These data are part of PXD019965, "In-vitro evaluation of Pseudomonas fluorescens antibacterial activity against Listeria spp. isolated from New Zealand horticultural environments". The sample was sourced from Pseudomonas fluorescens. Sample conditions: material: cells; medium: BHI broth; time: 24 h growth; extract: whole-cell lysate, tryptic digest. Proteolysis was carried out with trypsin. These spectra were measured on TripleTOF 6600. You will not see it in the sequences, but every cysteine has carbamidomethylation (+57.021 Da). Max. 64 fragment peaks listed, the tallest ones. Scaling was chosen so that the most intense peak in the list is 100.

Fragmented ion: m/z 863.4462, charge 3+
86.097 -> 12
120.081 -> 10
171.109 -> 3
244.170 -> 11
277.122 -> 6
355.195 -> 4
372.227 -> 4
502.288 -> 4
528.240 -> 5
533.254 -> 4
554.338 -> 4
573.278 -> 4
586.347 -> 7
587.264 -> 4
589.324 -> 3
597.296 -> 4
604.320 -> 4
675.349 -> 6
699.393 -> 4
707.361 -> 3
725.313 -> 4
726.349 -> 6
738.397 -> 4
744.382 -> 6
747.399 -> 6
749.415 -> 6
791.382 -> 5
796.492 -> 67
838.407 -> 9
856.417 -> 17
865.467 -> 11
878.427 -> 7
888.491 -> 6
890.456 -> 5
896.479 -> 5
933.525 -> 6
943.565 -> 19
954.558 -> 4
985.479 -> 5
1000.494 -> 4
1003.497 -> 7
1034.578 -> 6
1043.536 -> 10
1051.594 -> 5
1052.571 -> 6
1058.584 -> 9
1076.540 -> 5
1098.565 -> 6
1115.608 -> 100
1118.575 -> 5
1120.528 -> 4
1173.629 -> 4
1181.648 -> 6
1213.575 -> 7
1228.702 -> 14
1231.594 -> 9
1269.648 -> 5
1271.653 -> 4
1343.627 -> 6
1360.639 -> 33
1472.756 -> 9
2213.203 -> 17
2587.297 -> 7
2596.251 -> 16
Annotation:
244.17  y2 +PK
372.23  y3 +Q
586.35  y5 +TL
796.49  y7 +PL
943.57  y8 +F
1058.58  y9 +D
1115.61  y10 +G
1228.70  y11 +I
1472.76  y13 +DE
528.24  b5
856.42  b9
1003.50  b10 +F
1231.59  b12 +LD
1360.64  b13 +E
355.20  y3-NH3
725.31  b8-H2O
838.41  b9-H2O
985.48  b10-H2O
1098.57  b11-H2O
1213.58  b12-H2O
1343.63  b13-NH3
86.10  immonium L/I
120.08  immonium F
Sequences that fit: {"VNQADGGTLFLDEIGDFPLTLQPK": "99%"}
Mods: none | Elemental formula: C117H182N28O38 | Precursor error: -0.1 ppm | Bond coverage: 13 of 23 | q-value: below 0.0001 | Observed mass: 2587.317 Da | Residues the ladder does not order: V1-D5, G6-L9, P18-L19, T20-L21, P23-K24